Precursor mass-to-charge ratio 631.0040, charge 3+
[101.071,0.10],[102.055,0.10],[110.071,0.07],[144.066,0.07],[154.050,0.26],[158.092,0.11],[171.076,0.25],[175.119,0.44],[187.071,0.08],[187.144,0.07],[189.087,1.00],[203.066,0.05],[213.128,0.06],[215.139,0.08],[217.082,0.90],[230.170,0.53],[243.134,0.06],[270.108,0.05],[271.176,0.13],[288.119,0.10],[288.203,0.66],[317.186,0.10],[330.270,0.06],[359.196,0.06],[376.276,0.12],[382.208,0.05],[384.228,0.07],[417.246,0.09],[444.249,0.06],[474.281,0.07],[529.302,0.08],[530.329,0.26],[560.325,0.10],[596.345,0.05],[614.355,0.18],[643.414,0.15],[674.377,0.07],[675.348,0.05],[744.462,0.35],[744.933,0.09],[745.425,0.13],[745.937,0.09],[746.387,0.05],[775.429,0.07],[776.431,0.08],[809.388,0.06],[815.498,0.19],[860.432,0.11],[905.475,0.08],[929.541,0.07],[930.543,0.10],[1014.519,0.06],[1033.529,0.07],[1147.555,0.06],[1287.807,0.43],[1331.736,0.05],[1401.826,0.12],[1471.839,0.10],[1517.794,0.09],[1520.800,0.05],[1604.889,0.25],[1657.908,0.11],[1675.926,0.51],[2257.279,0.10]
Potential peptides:
  SEADSDK[TMT6plex]NATILELR (0.99)
Precursor error: +0.2 ppm; Explained intensity: 59%; Bond coverage: 12 of 14; Protein match: Desmoplakin (DSP, P15924); Residues whose order the peaks leave open: S1-E2, D6-K7
Peak labels:
[101.071,0.10] (n/a),[102.055,0.10] (imm(E)),[110.071,0.07] (n/a),[144.066,0.07] (n/a),[154.050,0.26] (n/a),[158.092,0.11] (y(1)-NH3),[171.076,0.25] (n/a),[175.119,0.44] (y(1)),[187.071,0.08] (int(AD)),[187.144,0.07] (int(TI-CO)),[189.087,1.00] (a(2)),[203.066,0.05] (int(DS)),[213.128,0.06] (n/a),[215.139,0.08] (int(TI)),[217.082,0.90] (b(2)),[230.170,0.53] (cleaved tag),[243.134,0.06] (int(LE)),[270.108,0.05] (b(3)-H2O),[271.176,0.13] (y(2)-NH3),[288.119,0.10] (b(3)),[288.203,0.66] (y(2)),[317.186,0.10] (n/a),[330.270,0.06] (n/a),[359.196,0.06] (n/a),[376.276,0.12] (n/a),[382.208,0.05] (n/a),[384.228,0.07] (n/a),[417.246,0.09] (y(3)),[444.249,0.06] (n/a),[474.281,0.07] (n/a),[529.302,0.08] (n/a),[530.329,0.26] (y(4)),[560.325,0.10] (int(SDK[TMT6plex])),[596.345,0.05] (n/a),[614.355,0.18] (n/a),[643.414,0.15] (y(5)),[674.377,0.07] (n/a),[675.348,0.05] (int(DSDK[TMT6plex])),[744.462,0.35] (y(6)),[744.933,0.09] (y(11)^2+),[745.425,0.13] (n/a),[745.937,0.09] (n/a),[746.387,0.05] (n/a),[775.429,0.07] (n/a),[776.431,0.08] (n/a),[809.388,0.06] (n/a),[815.498,0.19] (y(7)),[860.432,0.11] (n/a),[905.475,0.08] (n/a),[929.541,0.07] (y(8)),[930.543,0.10] (n/a),[1014.519,0.06] (n/a),[1033.529,0.07] (n/a),[1147.555,0.06] (n/a),[1287.807,0.43] (n/a),[1331.736,0.05] (n/a),[1401.826,0.12] (y(10)),[1471.839,0.10] (y(11)-NH3),[1517.794,0.09] (n/a),[1520.800,0.05] (n/a),[1604.889,0.25] (n/a),[1657.908,0.11] (y(13)-NH3),[1675.926,0.51] (n/a),[2257.279,0.10] (n/a)

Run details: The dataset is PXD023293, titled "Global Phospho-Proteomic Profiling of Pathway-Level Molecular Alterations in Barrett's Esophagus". The origin of the sample is Homo sapiens. Sample details: material: esophageal biopsy; multiplexed: Barrett's esophagus, paired adjacent normal and non-Barrett's control biopsies. The digestion used trypsin. The spectra were recorded on Q Exactive HF-X. Charge deconvolution was applied to those fragments whose charge was readable.